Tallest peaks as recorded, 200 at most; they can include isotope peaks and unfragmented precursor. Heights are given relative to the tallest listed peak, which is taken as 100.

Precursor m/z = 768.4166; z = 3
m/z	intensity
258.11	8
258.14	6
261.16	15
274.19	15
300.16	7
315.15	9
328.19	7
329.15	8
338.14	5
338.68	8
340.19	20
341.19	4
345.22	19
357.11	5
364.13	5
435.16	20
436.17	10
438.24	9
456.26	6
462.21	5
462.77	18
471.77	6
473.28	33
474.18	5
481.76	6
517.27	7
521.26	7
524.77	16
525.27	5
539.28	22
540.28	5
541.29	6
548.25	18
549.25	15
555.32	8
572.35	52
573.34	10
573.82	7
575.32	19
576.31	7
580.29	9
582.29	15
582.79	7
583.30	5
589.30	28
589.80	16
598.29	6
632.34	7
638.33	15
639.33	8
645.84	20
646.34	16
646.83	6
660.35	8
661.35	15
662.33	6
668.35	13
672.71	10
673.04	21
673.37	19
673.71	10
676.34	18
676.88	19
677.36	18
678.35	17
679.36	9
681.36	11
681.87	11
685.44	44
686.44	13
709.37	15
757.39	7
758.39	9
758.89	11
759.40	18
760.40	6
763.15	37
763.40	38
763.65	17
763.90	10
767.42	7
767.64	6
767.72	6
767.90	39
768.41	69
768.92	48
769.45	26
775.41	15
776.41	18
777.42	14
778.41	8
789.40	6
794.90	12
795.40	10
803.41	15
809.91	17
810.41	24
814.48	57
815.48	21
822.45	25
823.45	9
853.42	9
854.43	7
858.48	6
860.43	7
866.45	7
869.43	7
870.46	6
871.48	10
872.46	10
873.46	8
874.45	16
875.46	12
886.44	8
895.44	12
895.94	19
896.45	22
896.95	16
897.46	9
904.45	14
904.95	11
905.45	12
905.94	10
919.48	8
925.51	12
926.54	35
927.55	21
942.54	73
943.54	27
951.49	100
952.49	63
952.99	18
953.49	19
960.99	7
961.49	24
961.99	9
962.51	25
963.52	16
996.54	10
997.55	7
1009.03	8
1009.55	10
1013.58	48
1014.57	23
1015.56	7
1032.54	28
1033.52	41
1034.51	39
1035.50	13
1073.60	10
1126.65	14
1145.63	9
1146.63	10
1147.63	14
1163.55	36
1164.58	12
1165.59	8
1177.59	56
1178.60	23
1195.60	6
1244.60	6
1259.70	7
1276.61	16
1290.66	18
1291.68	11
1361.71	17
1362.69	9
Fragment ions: y(2) (274.19), y(3) (345.22), y(4) (473.28), y(5) (572.35), y(6) (685.44), y(7) (814.48), y(8) (942.54), y(8)++ (471.77), y(9) (1013.58), y(10) (1126.65), y(12)++ (676.88), b(7) (638.33), b(8) (709.37), b(9) (822.45), b(10) (951.49), b(11)++ (524.77), b(12) (1177.59), b(12)++ (589.30), b(13) (1290.66), b(13)++ (645.84), b(14) (1361.71), b(14)++ (681.36), b(16)++ (809.91), b(17)++ (866.45), y(4)-NH3 (456.26), y(5)-NH3 (555.32), y(8)-NH3 (925.51), y(8)-H2O++ (462.77), y(9)-NH3 (996.54), b(12)-H2O++ (580.29), QE internal (258.11), AQE internal (329.15), LEP internal (340.19), LEP internal isotope (341.19), b(11)++ isotope (525.27), b(12)++ isotope (589.80), b(7) isotope (639.33), b(13)++ isotope (646.34), y(6) isotope (686.44), b(16)++ isotope (810.41), y(7) isotope (815.48), b(9) isotope (823.45), y(8) isotope (943.54), b(10) isotope (952.49), b(10) 2nd isotope (953.49), b(12) isotope (1178.60)
Suggested sequence: TSAGAHLALEPELAQEIVQAVR
Confidence: confident
Lower-ranked matches: n/a
Matched intensity: 40%
Bonds covered: 14 of 21
Protein: Type III secretion protein LcrD/AscV (MXAN_2463, Q1D9J0)
Organism: Myxococcus xanthus
Measured neutral mass: 2302.228 Da
Stretches of unproven order: T1-L7, V21-R22
Apparently also in the isolation window: QHDALLGAEDPKLSEMALLASVVHTYQK (4+, m/z 766.90): y(3) (438.24), y(4) (539.28), y(5) (676.34), b(6) (678.35), y(6) (775.41), y(10) (1145.63)

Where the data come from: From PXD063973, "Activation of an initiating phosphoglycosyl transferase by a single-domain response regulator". The sample was prepared from Myxococcus xanthus DK 1622. Recorded for this sample: strain: DK1622 background; material: cells. The sample was digested using trypsin. Fragment spectra were generated by HCD and measured on Orbitrap Exploris 480.